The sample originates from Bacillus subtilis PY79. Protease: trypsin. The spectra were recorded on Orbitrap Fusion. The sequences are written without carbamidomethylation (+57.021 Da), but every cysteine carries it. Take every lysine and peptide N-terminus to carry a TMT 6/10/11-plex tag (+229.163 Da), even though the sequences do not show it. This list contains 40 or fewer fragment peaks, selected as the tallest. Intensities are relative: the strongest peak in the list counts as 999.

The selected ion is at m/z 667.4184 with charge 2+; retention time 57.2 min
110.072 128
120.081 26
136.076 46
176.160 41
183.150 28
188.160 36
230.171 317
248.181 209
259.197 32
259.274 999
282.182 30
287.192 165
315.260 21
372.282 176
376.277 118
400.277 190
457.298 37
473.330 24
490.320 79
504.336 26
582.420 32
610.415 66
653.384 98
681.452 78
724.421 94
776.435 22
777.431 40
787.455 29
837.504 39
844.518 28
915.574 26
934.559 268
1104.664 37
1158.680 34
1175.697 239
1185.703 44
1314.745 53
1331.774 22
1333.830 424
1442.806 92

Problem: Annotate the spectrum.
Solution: 376.277 is y1+ +K, 490.320 is y2+ +N, 653.384 is y3+ +Y, 724.421 is y4+ +A, 837.504 is y5+ +L, 934.559 is y6+ +P, 287.192 is b1+ +G, 400.277 is b2+ +L, 610.415 is b4+ +PL, 681.452 is b5+ +A, 844.518 is b6+ +Y, 259.197 is a1+, 372.282 is a2+, 582.420 is a4+, 1333.830 is precursor+, 282.182 is int. PLA, 136.076 is immonium Y, 230.171 is whole tag

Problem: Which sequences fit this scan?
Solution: GLPLAYNK - 99%

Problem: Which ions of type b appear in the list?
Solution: b1, b2, b4, b5 and b6.

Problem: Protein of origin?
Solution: Argininosuccinate lyase (argH, O34858), residues 312 to 319.